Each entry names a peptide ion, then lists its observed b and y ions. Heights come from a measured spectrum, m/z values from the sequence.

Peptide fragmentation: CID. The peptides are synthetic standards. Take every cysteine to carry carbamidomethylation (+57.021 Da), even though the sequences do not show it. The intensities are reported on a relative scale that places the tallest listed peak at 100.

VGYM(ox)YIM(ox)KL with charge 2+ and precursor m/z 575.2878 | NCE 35
260.197 30 y2
260.662 7 y4^2
320.160 11 b3
342.193 3 y5^2
407.232 42 y3
415.711 5 y6^2
467.196 26 b4
497.243 87 y7^2
509.740 100 b8^2
520.316 33 y4
525.754 19 y8^2
630.259 18 b5
683.380 56 y5
743.343 45 b6
830.415 38 y6
890.379 86 b7
993.478 15 y7
1018.474 23 b8
1050.500 29 y8

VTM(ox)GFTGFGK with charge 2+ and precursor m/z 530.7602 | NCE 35
201.123 18 b2
204.134 7 y2
348.159 5 b3
351.203 4 y3
405.180 4 b4
408.224 14 y4
430.702 87 y8^2
481.226 100 y9^2
509.272 29 y5
552.249 5 b5
653.296 4 b6
656.340 11 y6
710.318 2 b7
713.362 78 y7
857.386 7 b8
860.397 77 y8
914.408 3 b9
961.445 6 y9

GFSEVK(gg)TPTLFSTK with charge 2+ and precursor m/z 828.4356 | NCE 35
248.160 1 y2
292.129 2 b3
335.193 10 y3
421.172 5 b4
447.750 2 y8^2
482.261 14 y4
520.240 13 b5
568.819 8 y9^2
595.345 8 y5
618.353 23 y10^2
682.875 5 y11^2
696.393 3 y6
726.391 32 y12^2
762.378 48 b6
793.445 80 y7
799.925 3 y13^2
863.426 27 b7
894.493 100 y8
1061.526 3 b9
1136.631 78 y9
1174.610 10 b10
1235.699 14 y10
1321.679 12 b11
1364.742 3 y11
1408.711 3 b12
1451.774 1 y12
1509.758 2 b13

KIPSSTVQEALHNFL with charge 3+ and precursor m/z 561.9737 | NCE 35
242.186 2 b2
279.170 1 y2
357.700 2 y6^2
421.243 3 b8^2
486.251 7 y8^2
513.303 2 b5
521.282 3 b10^2
530.272 3 y4
535.785 2 y9^2
577.824 3 b11^2
614.351 2 b6
643.356 3 y5
646.354 5 b12^2
703.375 16 b13^2
713.419 10 b7
714.393 4 y6
721.867 3 y13^2
776.910 100 b14^2
778.409 20 y14^2
843.436 3 y7
971.495 2 y8

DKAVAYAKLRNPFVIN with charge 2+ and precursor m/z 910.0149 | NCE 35
315.166 1 b3
414.235 3 b4
485.272 3 b5
589.334 5 y5
615.851 1 b11^2
648.335 6 b6
703.377 3 y6
719.372 7 b7
737.912 8 b13^2
752.935 2 y13^2
787.446 40 b14^2
788.454 25 y14^2
843.988 100 b15^2
847.467 6 b8
852.501 18 y15^2
859.478 10 y7
960.551 6 b9
972.562 9 y8
1100.657 8 y9
1116.652 12 b10
1171.695 7 y10
1230.695 14 b11
1334.758 6 y11
1405.795 6 y12
1474.817 1 b13
1504.863 1 y13

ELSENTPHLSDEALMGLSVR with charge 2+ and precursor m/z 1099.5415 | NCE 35
361.219 5 y3
474.303 2 y4
531.325 15 y5
662.365 15 y6
674.299 3 b6
714.369 7 y13^2
762.896 18 y14^2
775.449 11 y7
813.419 4 y15^2
846.487 14 y8
862.893 2 b16^2
870.441 12 y16^2
908.411 7 b8
919.435 3 b17^2
934.962 6 y17^2
975.529 36 y9
978.478 28 y18^2
1021.495 18 b9
1035.020 5 y19^2
1090.556 100 y10
1108.527 2 b10
1177.588 55 y11
1223.554 13 b11
1290.672 24 y12
1352.596 5 b12
1423.634 5 b13
1427.731 10 y13
1524.784 95 y14
1536.718 9 b14
1625.832 7 y15
1667.758 10 b15
1724.780 2 b16
1739.875 2 y16
1837.864 6 b17

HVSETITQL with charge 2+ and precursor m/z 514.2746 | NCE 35
260.160 13 y2
334.174 7 b6^2
361.208 38 y3
384.698 44 b7^2
448.727 21 b8^2
453.209 3 b4
474.292 3 y4
554.257 7 b5
575.340 2 y5
667.341 100 b6
768.389 29 b7
896.447 19 b8

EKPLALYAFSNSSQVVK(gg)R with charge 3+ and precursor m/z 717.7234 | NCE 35
258.145 2 b2
372.230 2 y5^2
415.746 3 y6^2
417.257 18 y2
459.262 4 y7^2
468.282 2 b4
516.325 38 y3
517.289 7 b9^2
539.319 2 b5
559.799 9 y9^2
560.805 1 b10^2
615.394 26 y4
617.827 3 b11^2
633.333 12 y10^2
652.403 12 b6
661.343 6 b12^2
668.852 17 y11^2
743.452 17 y5
750.384 25 y12^2
768.888 2 b14^2
806.926 9 y13^2
815.466 3 b7
818.422 6 b15^2
830.484 16 y6
842.444 9 y14^2
867.957 13 b16^2
886.503 3 b8
898.986 10 y15^2
917.516 9 y7
947.513 100 y16^2
989.026 17 b17^2
1031.559 4 y8
1033.572 3 b9
1118.591 5 y9
1120.604 1 b10
1234.647 1 b11
1265.660 3 y10
1336.697 1 y11

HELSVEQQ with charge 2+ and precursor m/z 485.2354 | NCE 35
147.076 21 y1
267.109 2 b2
275.135 28 y2
283.650 1 b5^2
348.172 9 b6^2
380.193 8 b3
404.178 30 y3
412.201 12 b7^2
467.225 38 b4
503.246 6 y4
566.293 48 b5
590.278 5 y5
695.336 84 b6
823.394 100 b7

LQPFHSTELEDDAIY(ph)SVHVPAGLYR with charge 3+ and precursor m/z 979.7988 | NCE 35
338.182 4 y2
456.756 7 y8^2
508.288 4 y4
549.806 4 y10^2
579.325 2 y5
623.330 5 b5
671.321 7 y11^2
676.378 100 y6
710.362 5 b6
727.863 5 y12^2
742.339 5 b13^2
763.382 16 y13^2
775.446 25 y7
798.881 2 b14^2
811.410 4 b7
820.895 18 y14^2
878.409 11 y15^2
912.505 33 y8
920.396 2 b15^2
940.452 11 b8
942.930 7 y16^2
963.911 12 b16^2
999.472 9 y17^2
1011.573 16 y9
1013.446 4 b17^2
1053.536 5 b9
1063.993 4 y18^2
1081.975 18 b18^2
1098.605 11 y10
1114.517 5 y19^2
1131.509 25 b19^2
1158.033 16 y20^2
1180.036 2 b20^2
1182.579 5 b10
1215.554 2 b21^2
1297.606 2 b11
1300.097 12 y22^2
1300.607 18 b23^2
1341.635 9 y11
1348.623 46 y23^2
1382.139 2 b24^2
1412.633 4 b12
1483.670 2 b13
1596.754 2 b14
1640.783 4 y14